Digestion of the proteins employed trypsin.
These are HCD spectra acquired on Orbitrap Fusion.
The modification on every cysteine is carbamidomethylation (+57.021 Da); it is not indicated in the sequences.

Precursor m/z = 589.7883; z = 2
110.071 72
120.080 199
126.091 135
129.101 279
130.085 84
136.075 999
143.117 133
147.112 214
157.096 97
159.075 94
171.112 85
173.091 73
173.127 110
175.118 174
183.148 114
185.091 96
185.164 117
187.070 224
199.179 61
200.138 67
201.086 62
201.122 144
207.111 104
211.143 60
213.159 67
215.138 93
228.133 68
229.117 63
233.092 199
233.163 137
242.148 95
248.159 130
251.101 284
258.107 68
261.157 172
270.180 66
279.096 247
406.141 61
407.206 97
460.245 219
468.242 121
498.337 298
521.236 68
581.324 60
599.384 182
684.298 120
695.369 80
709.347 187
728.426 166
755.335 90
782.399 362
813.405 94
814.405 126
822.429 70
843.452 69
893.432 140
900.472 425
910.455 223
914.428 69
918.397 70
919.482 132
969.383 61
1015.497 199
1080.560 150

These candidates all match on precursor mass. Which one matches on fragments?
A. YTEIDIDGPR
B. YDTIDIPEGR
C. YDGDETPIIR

C fits best. b and y ions matched in the spectrum: 2 for A, 4 for B and 8 for C.

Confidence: confident
Annotation: 136.075 is immonium Y, 175.118 is y1, 251.101 is a2, 279.096 is b2, 498.337 is y4, 599.384 is y5, 728.426 is y6, 843.452 is y7, 900.472 is y8, 1015.497 is y9